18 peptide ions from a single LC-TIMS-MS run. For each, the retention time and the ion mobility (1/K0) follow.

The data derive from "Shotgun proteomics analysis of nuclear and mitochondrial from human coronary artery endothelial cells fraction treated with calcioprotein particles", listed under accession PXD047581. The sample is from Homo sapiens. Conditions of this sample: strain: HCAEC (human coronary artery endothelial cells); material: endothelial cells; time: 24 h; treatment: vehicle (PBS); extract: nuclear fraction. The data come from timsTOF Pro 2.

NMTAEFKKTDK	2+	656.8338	8.3	0.968
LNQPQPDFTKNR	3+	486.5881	12.7	0.783
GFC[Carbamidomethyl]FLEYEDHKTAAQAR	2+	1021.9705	24.3	1.197
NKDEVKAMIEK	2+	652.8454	9.8	0.963
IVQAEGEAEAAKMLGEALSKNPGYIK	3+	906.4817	42.1	1.115
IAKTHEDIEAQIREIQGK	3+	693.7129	19.8	0.932
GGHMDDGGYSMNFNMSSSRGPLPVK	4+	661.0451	30.7	0.929
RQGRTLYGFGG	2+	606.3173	15.4	0.912
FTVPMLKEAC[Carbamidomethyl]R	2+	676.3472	27.7	1.004
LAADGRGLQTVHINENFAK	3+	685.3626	24.1	0.978
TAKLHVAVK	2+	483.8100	8.1	0.852
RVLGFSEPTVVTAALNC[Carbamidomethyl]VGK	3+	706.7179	42.7	0.994
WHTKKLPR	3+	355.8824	7.4	0.709
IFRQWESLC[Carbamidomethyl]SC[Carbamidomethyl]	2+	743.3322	29.9	0.995
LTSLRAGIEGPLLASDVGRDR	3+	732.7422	31.3	1.019
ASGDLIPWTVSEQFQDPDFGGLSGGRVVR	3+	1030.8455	48.4	1.055
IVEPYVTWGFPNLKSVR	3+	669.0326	44.1	0.859
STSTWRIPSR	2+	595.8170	15.1	0.904